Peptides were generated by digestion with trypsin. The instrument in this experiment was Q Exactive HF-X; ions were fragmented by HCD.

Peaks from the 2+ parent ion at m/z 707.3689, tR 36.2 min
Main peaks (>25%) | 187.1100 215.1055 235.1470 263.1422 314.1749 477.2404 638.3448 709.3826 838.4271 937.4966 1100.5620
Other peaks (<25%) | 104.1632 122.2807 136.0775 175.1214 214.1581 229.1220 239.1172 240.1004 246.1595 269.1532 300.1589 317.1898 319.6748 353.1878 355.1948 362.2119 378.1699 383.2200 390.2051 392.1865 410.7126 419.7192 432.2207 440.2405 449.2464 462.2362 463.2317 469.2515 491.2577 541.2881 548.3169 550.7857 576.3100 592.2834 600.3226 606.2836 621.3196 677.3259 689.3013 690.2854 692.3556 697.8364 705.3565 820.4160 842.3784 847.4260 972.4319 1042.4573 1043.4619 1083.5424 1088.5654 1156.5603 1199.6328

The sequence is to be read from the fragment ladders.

Precursor: m/z 707.3689; charge: 2+; neutral mass: 1412.723 Da.

y fragments, read from the C-terminus, starting with one water and one proton (19.018):
y1 175.1214: +156.1036 = R
y2 246.1595: +71.0381 = A
y3 383.2200: +137.0605 = H
y4 440.2405: +57.0205 = G
y5 541.2881: +101.0476 = T
y6 638.3448: +97.0567 = P
y7 709.3826: +71.0378 = A
y8 838.4271: +129.0445 = E
y9 937.4966: +99.0695 = V
y10 1100.5620: +163.0654 = Y
y11 1199.6328: +99.0708 = V
Step from the final y ion to the whole peptide (MH+): 214.10 = a gap that may be D + V (this step gives no order)

The b ions, taken from the N-terminus, build up from a proton (1.007):
b2 215.1055: +214.0982 = a gap that may be D + V (this step gives no order)
b3 314.1749: +99.0694 = V
b4 477.2404: +163.0655 = Y
b5 576.3100: +99.0696 = V
b6 705.3565: +129.0465 = E

These singly charged ions give only part of the sequence: {214.0982}VYVEAPTGHAR.

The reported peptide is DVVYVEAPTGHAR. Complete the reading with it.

DV accounts for the 214.0982 gap (calc. 214.095).
The peptide's calculated mass is 1412.705 Da.

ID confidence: high, 99%
Ions assigned: 136.08 is imm Y; 175.12 is y1; 187.11 is a2; 215.11 is b2; 229.12 is internal VE; 235.15 is internal VY-CO; 246.16 is y2; 263.14 is internal VY; 300.16 is internal VEA; 314.17 is b3; 319.67 is y6²⁺; 355.19 is y7²⁺; 362.21 is internal VVY; 383.22 is y3; 392.19 is internal YVE; 410.71 is y8-H2O²⁺; 419.72 is y8²⁺; 440.24 is y4; 449.25 is a4; 469.25 is y9²⁺; 477.24 is b4; 491.26 is internal VYVE; 541.29 is y5; 548.32 is a5; 550.79 is y10²⁺; 576.31 is b5; 600.32 is y11²⁺; 621.32 is y6-NH3; 638.34 is y6; 692.36 is y7-NH3; 705.36 is b6; 709.38 is y7; 820.42 is y8-H2O; 838.43 is y8; 937.50 is y9; 1083.54 is y10-NH3; 1100.56 is y10; 1199.63 is y11